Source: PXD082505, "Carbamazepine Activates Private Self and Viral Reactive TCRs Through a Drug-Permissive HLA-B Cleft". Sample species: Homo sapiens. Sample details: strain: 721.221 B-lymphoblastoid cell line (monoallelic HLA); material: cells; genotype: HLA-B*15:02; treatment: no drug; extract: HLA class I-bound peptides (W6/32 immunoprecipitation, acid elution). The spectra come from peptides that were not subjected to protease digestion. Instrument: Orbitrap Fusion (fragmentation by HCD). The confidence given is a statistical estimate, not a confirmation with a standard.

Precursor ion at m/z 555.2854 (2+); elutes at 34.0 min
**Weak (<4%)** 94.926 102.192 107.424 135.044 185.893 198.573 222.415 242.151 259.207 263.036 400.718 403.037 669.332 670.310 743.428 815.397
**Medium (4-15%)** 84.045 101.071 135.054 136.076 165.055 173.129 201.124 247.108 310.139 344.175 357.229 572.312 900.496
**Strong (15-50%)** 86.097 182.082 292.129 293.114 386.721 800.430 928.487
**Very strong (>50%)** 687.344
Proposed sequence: SLRSQDIQY, 99%
PTMs: none
Theoretical neutral mass: 1108.5513 Da
Precursor error: +4.5 ppm
Matched intensity: 81%
Species: Homo sapiens
Residues the ladder does not order: S1-L2, S4-Q5
Annotation: 687.344 -> b6, 800.430 -> b7, 86.097 -> Imm-L/I, 292.129 -> y2-H2O, 928.487 -> b8, 182.082 -> y1, 293.114 -> y2-NH3, 101.071 -> Imm-Q, 136.076 -> Imm-Y, 84.045 -> Imm-Q-NH3, 201.124 -> b2, 173.129 -> a2, 344.175 -> b6++, 572.312 -> b5, 900.496 -> a8, 310.139 -> y2, 357.229 -> b3, 400.718 -> b7++, 242.151 -> internal IQ, 669.332 -> b6-H2O